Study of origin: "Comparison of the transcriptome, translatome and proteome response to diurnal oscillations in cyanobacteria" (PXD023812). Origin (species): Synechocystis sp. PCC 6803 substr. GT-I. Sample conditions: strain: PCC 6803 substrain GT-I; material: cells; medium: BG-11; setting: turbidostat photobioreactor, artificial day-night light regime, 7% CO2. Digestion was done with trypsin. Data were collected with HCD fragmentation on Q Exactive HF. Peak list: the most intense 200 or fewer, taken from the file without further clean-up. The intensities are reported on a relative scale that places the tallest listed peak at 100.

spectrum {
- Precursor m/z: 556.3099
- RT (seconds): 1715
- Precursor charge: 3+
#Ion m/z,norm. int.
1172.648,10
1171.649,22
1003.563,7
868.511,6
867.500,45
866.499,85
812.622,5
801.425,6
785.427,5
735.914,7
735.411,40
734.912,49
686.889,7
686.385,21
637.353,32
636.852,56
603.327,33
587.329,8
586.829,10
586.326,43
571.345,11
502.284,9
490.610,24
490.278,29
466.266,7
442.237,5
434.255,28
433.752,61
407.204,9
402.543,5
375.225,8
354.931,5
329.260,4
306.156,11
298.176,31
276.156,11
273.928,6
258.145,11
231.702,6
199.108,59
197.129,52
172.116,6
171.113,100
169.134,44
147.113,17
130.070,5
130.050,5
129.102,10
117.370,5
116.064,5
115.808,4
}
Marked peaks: 147.113: y1, 276.156: y2, 375.225: y3, 571.345: y5, 866.499: y8, 433.752: y8^2, 1003.563: y9, 502.284: y9^2, 1171.649: y11, 586.326: y11^2, 636.852: y12^2, 686.385: y13^2, 734.912: y14^2, 490.278: y14^3, 199.108: b2, 801.425: b8, 129.102: y1-18, 258.145: y2-18, 130.070: y2-17^2, 171.113: a2, 169.134: internal PV-28, 197.129: internal PV, 298.176: internal TPV, 306.156: internal PAH, 407.204: internal TPAH, 466.266: internal PVTPA, 603.327: internal PVTPAH, 172.116: a2+i, 434.255: y8^2+i, 490.610: y14^3+i, 586.829: y11^2+i, 587.329: y11^2+2i, 637.353: y12^2+i, 686.889: y13^2+i, 735.411: y14^2+i, 735.914: y14^2+2i, 867.500: y8+i, 868.511: y8+2i, 1172.648: y11+i
Best candidate: PTPVTPAHPPTPVVEK
Confidence in the match: confident
Modified residues: none
Monoisotopic mass: 1665.9090 Da
Error: -0.7 ppm
Cleavages seen: 10 of 15
Protein match: Uncharacterized protein slr1353 (slr1353, P42350)
Protein's organism: Synechocystis sp.
Observed mass: 1665.908 Da